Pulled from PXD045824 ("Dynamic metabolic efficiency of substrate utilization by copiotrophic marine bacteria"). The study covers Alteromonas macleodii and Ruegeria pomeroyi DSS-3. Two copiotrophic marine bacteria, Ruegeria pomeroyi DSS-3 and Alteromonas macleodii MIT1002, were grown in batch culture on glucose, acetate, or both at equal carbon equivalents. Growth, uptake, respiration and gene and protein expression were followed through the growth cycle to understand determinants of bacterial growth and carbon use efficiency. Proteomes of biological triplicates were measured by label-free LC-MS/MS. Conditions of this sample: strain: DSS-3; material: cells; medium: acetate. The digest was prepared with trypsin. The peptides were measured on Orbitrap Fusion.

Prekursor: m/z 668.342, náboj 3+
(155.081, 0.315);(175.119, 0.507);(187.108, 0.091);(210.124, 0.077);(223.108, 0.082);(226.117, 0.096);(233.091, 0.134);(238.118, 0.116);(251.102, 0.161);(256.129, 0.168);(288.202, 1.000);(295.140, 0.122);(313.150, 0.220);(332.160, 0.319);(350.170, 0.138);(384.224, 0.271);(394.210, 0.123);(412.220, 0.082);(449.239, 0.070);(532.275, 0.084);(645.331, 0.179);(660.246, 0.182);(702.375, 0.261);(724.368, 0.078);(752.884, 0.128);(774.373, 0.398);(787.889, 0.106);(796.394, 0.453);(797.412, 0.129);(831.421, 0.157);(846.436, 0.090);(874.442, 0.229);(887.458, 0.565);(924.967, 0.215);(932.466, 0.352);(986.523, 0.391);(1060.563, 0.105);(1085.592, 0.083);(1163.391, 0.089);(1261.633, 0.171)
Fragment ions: 175.119 -> y1 +R, 288.202 -> y2 +L, 532.275 -> y4 +ED, 702.375 -> y6 +GL, 831.421 -> y7 +E, 932.466 -> y8 +T, 1060.563 -> y9 +K, 1261.633 -> y11 +SN, 724.368 -> y13++ +SV, 752.884 -> y14++ +G, 796.394 -> y15++ +S, 874.442 -> y17++ +GV, 924.967 -> y18++ +T, 155.081 -> b2 +GP, 256.129 -> b3 +T, 313.150 -> b4 +G, 412.220 -> b5 +V, 787.889 -> y15-NH3++, 238.118 -> b3-H2O, 295.140 -> b4-H2O, 394.210 -> b5-H2O, 384.224 -> a5, 187.108 -> internal VS
Plausible peptides: {"GPTGVSGSVSNKTEGLEDLR": 0.99}
Modified residues: none
Formula: C82H139N25O33
Share of listed intensity explained: 63%
Backbone bonds with an ion: 14 of 19
Taxon: Ruegeria pomeroyi
Probable second peptide in the scan: YSVVIENVQER [z=2] - 251.102 -> b2, 350.170 -> b3, 449.239 -> b4, 645.331 -> y5, 774.373 -> y6, 887.458 -> y7, 986.523 -> y8, 1085.592 -> y9